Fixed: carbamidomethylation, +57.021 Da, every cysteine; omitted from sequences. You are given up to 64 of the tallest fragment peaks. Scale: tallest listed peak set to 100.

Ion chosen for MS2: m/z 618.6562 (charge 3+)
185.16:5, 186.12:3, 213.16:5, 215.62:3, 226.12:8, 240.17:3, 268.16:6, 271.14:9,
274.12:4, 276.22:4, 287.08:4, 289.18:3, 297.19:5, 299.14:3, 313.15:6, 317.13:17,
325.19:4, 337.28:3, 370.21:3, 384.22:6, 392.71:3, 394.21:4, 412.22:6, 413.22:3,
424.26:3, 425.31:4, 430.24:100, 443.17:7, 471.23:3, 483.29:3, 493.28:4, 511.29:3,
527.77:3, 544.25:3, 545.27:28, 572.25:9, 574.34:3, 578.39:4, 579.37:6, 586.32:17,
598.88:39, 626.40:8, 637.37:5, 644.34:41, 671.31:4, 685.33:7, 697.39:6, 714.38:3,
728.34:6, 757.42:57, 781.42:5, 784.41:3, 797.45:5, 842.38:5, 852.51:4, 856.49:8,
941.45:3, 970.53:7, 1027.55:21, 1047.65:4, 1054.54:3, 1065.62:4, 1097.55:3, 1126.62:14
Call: [Carbamyl]-LCSGPGIVGNVLVDPSAR - high, 99%
Molecular formula: C78H132N24O26S
Mass error: +0.1 ppm
Bond coverage: 10 of 17
Observed mass: 1852.947 Da
Residues whose order the peaks leave open: L1-C2, S3-G4, P5-I7, P15-R18
Identified fragments: 430.24: y4, 215.62: y4++, 545.27: y5, 644.34: y6, 757.42: y7, 856.49: y8, 970.53: y9, 1027.55: y10, 1126.62: y11, 697.39: y14++, 317.13: b2, 728.34: b7, 413.22: y4-NH3, 370.21: y7-H2O++, 443.17: b4-H2O, 185.16: IV-CO internal, 213.16: IV internal, 268.16: PGI internal, 271.14: VGN internal, 299.14: SGPG internal, 325.19: GPGI internal, 384.22: IVGN internal, 424.26: PGIVG internal

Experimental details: The sample analysed here came from Homo sapiens. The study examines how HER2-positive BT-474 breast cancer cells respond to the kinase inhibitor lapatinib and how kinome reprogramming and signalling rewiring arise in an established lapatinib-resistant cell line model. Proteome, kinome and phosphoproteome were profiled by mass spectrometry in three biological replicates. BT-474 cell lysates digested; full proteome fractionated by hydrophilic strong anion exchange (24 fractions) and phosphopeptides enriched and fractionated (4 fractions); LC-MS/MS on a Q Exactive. Experimental condition: strain: BT-474; material: cultured breast cancer cells; extract: full proteome, hydrophilic strong anion exchange fractionation; fraction: 4. Protease used: trypsin. Fragmentation type: HCD.